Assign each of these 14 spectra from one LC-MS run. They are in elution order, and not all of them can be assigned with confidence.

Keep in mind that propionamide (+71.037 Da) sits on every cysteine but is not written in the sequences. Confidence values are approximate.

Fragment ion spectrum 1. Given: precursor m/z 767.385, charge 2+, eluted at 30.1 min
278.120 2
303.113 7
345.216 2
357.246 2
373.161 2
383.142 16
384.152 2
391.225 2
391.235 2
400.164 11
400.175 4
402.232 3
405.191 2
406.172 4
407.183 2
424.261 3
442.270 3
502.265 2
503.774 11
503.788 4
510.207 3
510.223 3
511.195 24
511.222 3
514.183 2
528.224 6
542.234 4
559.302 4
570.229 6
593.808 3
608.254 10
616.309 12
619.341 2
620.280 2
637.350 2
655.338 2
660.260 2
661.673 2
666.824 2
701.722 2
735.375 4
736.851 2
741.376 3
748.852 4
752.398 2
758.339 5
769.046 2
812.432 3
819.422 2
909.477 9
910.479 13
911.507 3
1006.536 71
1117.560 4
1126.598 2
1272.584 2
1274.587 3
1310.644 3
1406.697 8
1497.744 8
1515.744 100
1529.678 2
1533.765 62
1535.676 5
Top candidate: QPCQPPPVCPTPK - 0.99
Modifications: only the fixed ones
Labelled peaks: 345.22 [y3], 383.14 [b3-NH3], 391.24 [internal PPPV], 400.16 [b3], 424.26 [y4-H2O], 442.27 [y4], 503.77 [y9²⁺], 510.21 [b4-H2O], 511.20 [b4-NH3], 528.22 [b4], 608.25 [b5-NH3], 616.31 [y5], 812.43 [y7], 909.48 [y8], 1006.54 [y9], 1117.56 [y10-NH3], 1272.58 [b11-H2O]

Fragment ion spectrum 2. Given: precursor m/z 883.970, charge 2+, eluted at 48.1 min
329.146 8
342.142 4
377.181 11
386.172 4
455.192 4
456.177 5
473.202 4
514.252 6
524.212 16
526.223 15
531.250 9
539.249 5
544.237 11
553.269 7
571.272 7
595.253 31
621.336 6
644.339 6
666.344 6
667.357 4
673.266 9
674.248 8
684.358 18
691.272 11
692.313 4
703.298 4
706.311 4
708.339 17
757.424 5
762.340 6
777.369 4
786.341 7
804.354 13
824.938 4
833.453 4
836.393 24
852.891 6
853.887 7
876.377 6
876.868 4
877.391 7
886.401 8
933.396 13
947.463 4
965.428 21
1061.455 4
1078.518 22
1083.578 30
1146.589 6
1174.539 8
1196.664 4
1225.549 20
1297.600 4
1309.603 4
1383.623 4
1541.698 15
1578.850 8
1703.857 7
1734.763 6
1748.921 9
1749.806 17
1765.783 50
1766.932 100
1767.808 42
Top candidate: TSPVEGLPGTAPDLEKR - 0.90
Modifications: none
Labelled peaks: 514.25 [b5], 553.27 [b6-H2O], 571.27 [b6], 666.34 [b7-H2O], 684.36 [b7], 757.42 [y6], 824.94 [y16-NH3²⁺], 833.45 [y16²⁺], 1083.58 [y10], 1196.66 [y11], 1578.85 [y15], 1766.93 [precursor]

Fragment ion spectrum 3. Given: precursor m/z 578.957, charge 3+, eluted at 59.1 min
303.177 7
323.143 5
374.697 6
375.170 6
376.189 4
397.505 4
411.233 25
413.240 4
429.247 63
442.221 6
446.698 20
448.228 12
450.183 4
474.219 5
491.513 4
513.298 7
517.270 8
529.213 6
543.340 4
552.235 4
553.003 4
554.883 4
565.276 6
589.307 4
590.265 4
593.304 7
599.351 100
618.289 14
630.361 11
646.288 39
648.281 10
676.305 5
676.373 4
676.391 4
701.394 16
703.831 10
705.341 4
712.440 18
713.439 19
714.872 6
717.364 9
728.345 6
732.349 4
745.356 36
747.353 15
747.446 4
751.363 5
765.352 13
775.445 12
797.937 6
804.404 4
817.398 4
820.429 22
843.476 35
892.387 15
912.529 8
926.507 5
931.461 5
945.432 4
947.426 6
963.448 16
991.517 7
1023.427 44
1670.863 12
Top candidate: KDCEVVM[Oxidation]MIGLPGAGK - 0.90
Modifications: oxidation on M7
Labelled peaks: 429.25 [y5], 446.70 [b7²⁺], 529.21 [b4-H2O], 599.35 [y7], 618.29 [a5], 646.29 [b5], 712.44 [y8], 717.36 [a6], 745.36 [b6], 843.48 [y9], 892.39 [b7], 926.51 [y10-CH4SO], 1023.43 [b8]

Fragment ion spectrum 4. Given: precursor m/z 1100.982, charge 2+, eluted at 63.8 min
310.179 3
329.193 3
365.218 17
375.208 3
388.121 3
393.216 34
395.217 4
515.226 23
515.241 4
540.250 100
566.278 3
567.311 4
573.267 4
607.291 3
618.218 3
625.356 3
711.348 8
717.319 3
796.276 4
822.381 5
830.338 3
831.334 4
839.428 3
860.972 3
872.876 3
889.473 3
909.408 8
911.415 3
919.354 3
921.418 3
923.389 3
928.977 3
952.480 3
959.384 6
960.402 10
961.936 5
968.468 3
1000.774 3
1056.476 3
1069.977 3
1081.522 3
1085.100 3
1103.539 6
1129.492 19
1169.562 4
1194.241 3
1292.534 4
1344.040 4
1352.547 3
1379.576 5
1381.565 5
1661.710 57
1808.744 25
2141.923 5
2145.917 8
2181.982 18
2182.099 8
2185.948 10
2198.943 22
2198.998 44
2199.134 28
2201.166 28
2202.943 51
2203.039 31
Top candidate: [Gln->pyro-Glu]-QPAIM[Oxidation]PGQSYGLEDGSCSYK - 0.90
Modifications: cyclisation to pyroglutamate on the N-terminus and oxidation on M5
Labelled peaks: 310.18 [y2], 365.22 [a4], 375.21 [b4-H2O], 393.22 [b4], 540.25 [b5], 822.38 [b8], 830.34 [y7], 909.41 [b9], 959.38 [y8], 1129.49 [b11], 1292.53 [y11], 1379.58 [y12], 1661.71 [y15], 1808.74 [y16]

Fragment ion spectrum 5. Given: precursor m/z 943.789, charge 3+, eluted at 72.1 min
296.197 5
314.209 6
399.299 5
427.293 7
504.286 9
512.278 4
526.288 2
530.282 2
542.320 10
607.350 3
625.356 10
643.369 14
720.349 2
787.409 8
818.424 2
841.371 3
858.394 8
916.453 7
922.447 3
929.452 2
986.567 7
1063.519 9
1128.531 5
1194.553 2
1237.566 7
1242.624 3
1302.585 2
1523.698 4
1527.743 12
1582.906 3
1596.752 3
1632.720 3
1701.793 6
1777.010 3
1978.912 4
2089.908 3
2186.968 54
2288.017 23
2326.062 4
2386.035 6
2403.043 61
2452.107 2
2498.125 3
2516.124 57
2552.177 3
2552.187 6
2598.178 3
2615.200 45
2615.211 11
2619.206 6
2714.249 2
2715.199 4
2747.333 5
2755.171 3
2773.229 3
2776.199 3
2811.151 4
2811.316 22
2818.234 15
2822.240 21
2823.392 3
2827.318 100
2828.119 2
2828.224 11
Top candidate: LTVIDTPGFGDHINNENCWQPIM[Oxidation]K - 0.90
Modifications: oxidation on M23
Labelled peaks: 296.20 [b3-H2O], 314.21 [b3], 399.30 [a4], 427.29 [b4], 504.29 [y4], 542.32 [b5], 625.36 [b6-H2O], 643.37 [b6], 818.42 [y6], 922.45 [precursor-CH4SO³⁺], 2089.91 [y17], 2186.97 [y18], 2288.02 [y19], 2326.06 [b20], 2386.04 [y20-NH3], 2403.04 [y20], 2498.13 [y21-H2O], 2516.12 [y21], 2598.18 [y22-NH3], 2615.20 [y22]

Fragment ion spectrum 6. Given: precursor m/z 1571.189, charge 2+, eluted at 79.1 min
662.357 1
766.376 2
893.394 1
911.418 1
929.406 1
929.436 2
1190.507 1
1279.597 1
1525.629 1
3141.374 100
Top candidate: SSLDLSYYPTSSSTSFM[Oxidation]SSSSSSSSWLTR - 0.60
Labelled peaks: 662.36 [y5], 766.38 [b7], 911.42 [b8-H2O], 929.44 [b8], 3141.37 [precursor]

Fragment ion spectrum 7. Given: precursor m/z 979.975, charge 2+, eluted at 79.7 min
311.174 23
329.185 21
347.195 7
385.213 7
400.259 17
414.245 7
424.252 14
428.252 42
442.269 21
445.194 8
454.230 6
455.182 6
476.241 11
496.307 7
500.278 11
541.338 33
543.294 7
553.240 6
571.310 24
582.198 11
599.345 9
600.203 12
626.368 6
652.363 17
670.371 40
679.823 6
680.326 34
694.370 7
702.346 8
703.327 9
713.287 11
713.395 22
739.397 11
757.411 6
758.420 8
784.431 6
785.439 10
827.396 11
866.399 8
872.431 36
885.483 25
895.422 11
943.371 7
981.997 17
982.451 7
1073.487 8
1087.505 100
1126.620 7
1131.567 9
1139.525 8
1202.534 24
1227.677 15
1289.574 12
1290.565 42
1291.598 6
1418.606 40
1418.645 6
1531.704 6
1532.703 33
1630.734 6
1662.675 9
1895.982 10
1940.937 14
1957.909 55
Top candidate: AVSAVLESDPYFGFEEAK - 0.99
Modifications: none
Labelled peaks: 311.17 [b4-H2O], 329.19 [b4], 347.20 [y3], 400.26 [a5], 428.25 [b5], 445.19 [internal LESD], 476.24 [y4], 541.34 [b6], 652.36 [b7-H2O], 670.37 [b7], 680.33 [y6], 739.40 [b8-H2O], 757.41 [b8], 827.40 [y7], 872.43 [b9], 1087.51 [y9], 1202.53 [y10], 1289.57 [y11], 1418.61 [y12], 1531.70 [y13], 1630.73 [y14]

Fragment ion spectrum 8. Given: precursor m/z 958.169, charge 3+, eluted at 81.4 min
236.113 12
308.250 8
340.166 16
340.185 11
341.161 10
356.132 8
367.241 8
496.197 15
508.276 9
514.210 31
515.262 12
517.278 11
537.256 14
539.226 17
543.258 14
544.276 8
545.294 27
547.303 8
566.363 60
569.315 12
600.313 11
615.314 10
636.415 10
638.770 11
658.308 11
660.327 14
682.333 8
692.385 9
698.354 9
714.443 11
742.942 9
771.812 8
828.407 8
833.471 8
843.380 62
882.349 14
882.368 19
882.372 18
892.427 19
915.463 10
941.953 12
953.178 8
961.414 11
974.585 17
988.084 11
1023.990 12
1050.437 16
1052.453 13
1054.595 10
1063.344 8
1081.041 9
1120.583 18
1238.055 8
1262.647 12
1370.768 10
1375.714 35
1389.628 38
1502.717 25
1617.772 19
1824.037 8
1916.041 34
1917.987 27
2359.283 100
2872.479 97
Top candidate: THTCPPCPAPELLGGPSVFLFPPKPK - 0.90
Modifications: only the fixed ones
Labelled peaks: 340.17 [b3], 340.19 [internal PEL], 496.20 [b4-H2O], 508.28 [internal PAPEL], 514.21 [b4], 566.36 [y5], 638.77 [b11²⁺], 882.37 [b7], 961.41 [b8-H2O], 1023.99 [b19²⁺], 1050.44 [b9], 1370.77 [y13], 1389.63 [b12], 1502.72 [b13], 2359.28 [y22], 2872.48 [precursor]

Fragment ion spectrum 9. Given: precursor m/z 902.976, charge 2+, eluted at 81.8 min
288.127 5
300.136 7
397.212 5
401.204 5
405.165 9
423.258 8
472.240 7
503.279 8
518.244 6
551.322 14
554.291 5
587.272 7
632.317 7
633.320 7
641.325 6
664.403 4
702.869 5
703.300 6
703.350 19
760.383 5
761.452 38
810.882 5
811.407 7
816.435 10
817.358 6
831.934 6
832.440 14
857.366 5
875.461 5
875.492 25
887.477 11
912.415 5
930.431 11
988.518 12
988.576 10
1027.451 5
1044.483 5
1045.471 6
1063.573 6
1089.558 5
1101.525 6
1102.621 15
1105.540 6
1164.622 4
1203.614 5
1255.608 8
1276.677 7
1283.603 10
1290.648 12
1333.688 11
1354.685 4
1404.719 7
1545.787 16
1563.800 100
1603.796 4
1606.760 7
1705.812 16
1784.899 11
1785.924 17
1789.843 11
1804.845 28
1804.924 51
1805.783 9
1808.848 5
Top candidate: ALTDAGCNLNPLQYIK - 0.99
Modifications: only the fixed ones
Labelled peaks: 401.20 [b4], 423.26 [y3], 472.24 [b5], 551.32 [y4], 664.40 [y5], 702.87 [y12²⁺], 703.30 [b7], 760.38 [y13²⁺], 761.45 [y6], 817.36 [b8], 875.49 [y7], 912.42 [b9-H2O], 930.43 [b9], 988.58 [y8], 1027.45 [b10-NH3], 1044.48 [b10], 1102.62 [y9], 1276.68 [y10], 1333.69 [y11], 1404.72 [y12], 1603.80 [y14-NH3], 1804.92 [precursor]

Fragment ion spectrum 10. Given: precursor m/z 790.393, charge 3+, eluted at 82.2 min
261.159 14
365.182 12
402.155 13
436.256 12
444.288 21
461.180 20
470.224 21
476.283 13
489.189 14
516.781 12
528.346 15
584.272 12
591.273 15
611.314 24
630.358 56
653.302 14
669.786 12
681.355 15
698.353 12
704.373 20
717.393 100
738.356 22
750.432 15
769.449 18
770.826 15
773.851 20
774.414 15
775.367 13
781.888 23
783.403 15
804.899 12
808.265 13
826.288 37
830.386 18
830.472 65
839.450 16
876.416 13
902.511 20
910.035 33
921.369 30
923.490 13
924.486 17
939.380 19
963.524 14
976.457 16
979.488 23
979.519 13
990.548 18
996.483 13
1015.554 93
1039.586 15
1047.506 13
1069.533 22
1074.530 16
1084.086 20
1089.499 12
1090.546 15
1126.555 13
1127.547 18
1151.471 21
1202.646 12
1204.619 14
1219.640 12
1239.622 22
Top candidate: TMM[Oxidation]ACGGSIQTSVNALSADVLGR - 0.55 or TM[Oxidation]MACGGSIQTSVNALSADVLGR - 0.35
The doubt is over which residue is modified.
Labelled peaks for the leading candidate: 444.29 [y4], 630.36 [y6], 717.39 [y7], 808.27 [b8-H2O], 826.29 [b8], 830.47 [y8], 921.37 [b9-H2O], 939.38 [b9], 1015.55 [y10], 1151.47 [b11-NH3]

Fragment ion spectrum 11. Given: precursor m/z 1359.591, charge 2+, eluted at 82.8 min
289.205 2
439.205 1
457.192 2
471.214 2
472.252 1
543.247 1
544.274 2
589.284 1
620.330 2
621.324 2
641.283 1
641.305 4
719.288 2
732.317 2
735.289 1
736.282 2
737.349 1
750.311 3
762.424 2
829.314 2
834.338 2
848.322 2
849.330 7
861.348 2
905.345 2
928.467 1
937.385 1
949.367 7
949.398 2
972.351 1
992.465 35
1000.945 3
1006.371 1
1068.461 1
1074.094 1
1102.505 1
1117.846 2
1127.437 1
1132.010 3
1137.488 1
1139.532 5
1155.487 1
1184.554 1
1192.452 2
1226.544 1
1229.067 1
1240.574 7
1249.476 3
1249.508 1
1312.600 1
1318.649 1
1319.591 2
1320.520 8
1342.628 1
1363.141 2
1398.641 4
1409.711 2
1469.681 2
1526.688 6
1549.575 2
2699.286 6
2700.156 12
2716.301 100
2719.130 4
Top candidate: [Acetyl]-ADDLDFETGDAGASATFPM[Oxidation]QCSALR - 0.90
Modifications: acetylation on the N-terminus and oxidation on M19
Labelled peaks: 457.19 [b4], 620.33 [y5], 719.29 [b6], 848.32 [b7], 928.47 [y8-CH4SO], 949.37 [b8], 992.47 [y8], 1139.53 [y9], 1192.45 [b11], 1240.57 [y10], 1249.48 [b12], 1320.52 [b13], 1398.64 [y12], 1469.68 [y13], 1526.69 [y14]

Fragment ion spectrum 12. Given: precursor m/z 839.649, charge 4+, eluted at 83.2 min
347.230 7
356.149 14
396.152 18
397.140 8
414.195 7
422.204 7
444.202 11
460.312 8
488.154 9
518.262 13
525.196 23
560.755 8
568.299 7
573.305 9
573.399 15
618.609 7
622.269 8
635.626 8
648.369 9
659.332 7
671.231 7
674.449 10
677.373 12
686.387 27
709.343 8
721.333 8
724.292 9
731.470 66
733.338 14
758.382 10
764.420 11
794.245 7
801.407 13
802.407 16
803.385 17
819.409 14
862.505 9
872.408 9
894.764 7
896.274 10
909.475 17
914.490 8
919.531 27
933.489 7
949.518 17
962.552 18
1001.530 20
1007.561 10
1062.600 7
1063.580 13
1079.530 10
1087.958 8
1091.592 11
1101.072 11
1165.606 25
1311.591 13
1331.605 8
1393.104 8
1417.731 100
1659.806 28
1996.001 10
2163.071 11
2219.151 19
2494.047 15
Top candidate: ESESCDCLQGFQLTHSLGGGTGSGMGTLLISK - 0.90
Modifications: only the fixed ones
Labelled peaks: 347.23 [y3], 460.31 [y4], 573.40 [y5], 674.45 [y6], 731.47 [y7], 862.51 [y8], 896.27 [b7], 919.53 [y9], 1063.58 [y11], 1087.96 [b20-NH3²⁺], 1101.07 [y23-H2O²⁺], 1165.61 [y24-NH3²⁺], 2219.15 [y23], 2494.05 [b24]

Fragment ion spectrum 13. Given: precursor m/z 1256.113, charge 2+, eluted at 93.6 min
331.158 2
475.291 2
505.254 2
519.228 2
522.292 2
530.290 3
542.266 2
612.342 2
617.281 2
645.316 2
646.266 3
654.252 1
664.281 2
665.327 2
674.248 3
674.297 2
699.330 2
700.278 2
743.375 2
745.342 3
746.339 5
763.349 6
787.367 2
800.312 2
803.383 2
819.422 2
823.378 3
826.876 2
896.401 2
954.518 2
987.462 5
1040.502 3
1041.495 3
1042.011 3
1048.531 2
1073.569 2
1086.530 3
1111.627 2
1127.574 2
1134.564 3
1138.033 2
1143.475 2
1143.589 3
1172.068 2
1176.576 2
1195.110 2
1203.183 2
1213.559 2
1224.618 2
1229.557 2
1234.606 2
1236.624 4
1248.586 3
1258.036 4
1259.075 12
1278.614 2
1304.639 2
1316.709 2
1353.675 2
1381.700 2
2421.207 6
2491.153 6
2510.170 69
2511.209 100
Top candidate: GIGMGM[Oxidation]TVPISFAVFPNEDGSLQK - 0.65 or GIGM[Oxidation]GMTVPISFAVFPNEDGSLQK - 0.25
The doubt is over which residue is modified.
Labelled peaks for the leading candidate: 475.29 [y4], 646.27 [b7-H2O], 664.28 [b7], 745.34 [b8-H2O], 763.35 [b8], 987.46 [y9], 1048.53 [y19²⁺], 1134.56 [y10], 1143.59 [b12-CH4SO], 1278.61 [b13], 1304.64 [y12]

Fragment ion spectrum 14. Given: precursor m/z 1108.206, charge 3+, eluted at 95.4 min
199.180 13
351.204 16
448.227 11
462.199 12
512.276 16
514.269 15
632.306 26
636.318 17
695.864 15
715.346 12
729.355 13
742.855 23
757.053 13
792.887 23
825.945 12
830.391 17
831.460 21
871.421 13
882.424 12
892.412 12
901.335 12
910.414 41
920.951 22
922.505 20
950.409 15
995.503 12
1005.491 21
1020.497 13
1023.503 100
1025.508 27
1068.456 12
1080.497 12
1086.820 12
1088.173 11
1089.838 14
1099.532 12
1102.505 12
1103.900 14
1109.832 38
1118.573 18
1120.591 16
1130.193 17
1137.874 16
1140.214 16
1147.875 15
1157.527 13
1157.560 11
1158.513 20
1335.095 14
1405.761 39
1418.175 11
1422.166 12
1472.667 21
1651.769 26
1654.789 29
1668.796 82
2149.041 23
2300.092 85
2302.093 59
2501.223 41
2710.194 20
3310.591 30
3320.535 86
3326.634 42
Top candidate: SLTTGETGYIPSNYVAPVDSIQAEEWYFGK - 0.60
Labelled peaks: 351.20 [y3], 462.20 [internal PSNY], 512.28 [internal PVDSI], 514.27 [y4], 632.31 [internal PSNYVA], 729.36 [b8-H2O], 882.42 [a9], 892.41 [b9-H2O], 910.41 [b9], 995.50 [a10], 1005.49 [b10-H2O], 1023.50 [b10], 1102.51 [precursor-NH3³⁺], 1157.53 [y9], 1472.67 [y12], 1651.77 [y14-NH3], 1654.79 [b16], 1668.80 [y14], 2149.04 [b21-NH3], 2300.09 [y20]

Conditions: Source organism: Homo sapiens. Cortex homogenised, sarkosyl-insoluble fraction isolated by ultracentrifugation, FASP trypsin digestion with acrylamide alkylation, C18 desalting; nanoElute C18 90 min gradient on timsTOF Pro in DDA-PASEF mode. Recorded for this sample: material: cerebral cortex; clinical group: chronic traumatic encephalopathy; extract: sarkosyl-insoluble fraction. Digestion of the proteins employed trypsin. Spectra from timsTOF Pro.